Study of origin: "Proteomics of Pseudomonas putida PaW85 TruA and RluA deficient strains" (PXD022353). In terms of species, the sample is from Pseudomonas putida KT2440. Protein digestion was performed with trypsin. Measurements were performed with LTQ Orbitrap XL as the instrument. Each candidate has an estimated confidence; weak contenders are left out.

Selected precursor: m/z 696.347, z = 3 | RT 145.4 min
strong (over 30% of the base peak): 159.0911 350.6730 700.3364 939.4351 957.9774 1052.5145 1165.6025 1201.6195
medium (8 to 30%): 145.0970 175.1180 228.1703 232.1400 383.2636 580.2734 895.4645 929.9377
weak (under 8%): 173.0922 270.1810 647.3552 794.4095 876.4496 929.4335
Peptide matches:
- TAYALRPEGIEWPQQDGR | highly likely
Monoisotopic mass: 2086.0232 Da; Protein: Exodeoxyribonuclease I (sbcB, Q88N51); Protein positions: 137-154; Organism: Pseudomonas putida; Neutral mass: 2086.019 Da; Stretches of unproven order: T1-A2, A4-E11, P13-D16
Assigned peaks: 145.0970: a2, 159.0911: immonium W, 173.0922: b2, 175.1180: y1, 232.1400: y2, 350.6730: y6^2, 700.3364: y6, 876.4496: y15^2, 957.9774: y16^2, 1201.6195: b11